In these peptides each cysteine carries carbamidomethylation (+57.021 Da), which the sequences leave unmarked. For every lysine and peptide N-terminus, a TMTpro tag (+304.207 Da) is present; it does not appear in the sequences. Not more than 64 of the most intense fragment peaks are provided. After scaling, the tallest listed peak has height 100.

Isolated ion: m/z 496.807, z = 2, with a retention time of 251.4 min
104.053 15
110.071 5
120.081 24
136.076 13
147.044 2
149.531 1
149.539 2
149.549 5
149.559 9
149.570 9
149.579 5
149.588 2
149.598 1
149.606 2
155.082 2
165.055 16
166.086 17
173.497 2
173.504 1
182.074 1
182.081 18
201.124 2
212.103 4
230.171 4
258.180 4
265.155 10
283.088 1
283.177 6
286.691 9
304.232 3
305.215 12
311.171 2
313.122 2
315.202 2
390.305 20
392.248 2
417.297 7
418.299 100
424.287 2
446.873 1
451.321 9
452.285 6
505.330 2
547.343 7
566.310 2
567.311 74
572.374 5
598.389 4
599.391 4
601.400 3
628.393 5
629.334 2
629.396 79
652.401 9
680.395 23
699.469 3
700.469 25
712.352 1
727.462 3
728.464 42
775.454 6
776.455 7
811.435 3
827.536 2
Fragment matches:
- 166.09: y_1 +F
- 265.16: y_2 +V
- 418.30: b_1 +L
- 572.37: b_3 +PG
- 629.40: b_4 +G
- 728.46: b_5 +V
- 827.54: b_6 +V
- 390.31: a_1
- 601.40: a_4
- 700.47: a_5
- 155.08: PG internal
- 212.10: PGG internal
- 311.17: PGGV internal
- 120.08: F immonium
- 305.22: cleaved tag
Matches:
1) LPGGVVF	95%
Modifications: only the fixed ones
Bond coverage: 5 of 6
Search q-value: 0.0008
Protein: Aggrecan core protein (Acan, Q61282)
Protein positions: 483-489
Peptide ends: one end was not made by the enzyme
Order taken from the database: P2-G3

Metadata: The sample analysed here came from Mus musculus. The proteins underwent trypsin digestion. Fragment spectra were generated by HCD and measured on Orbitrap Fusion.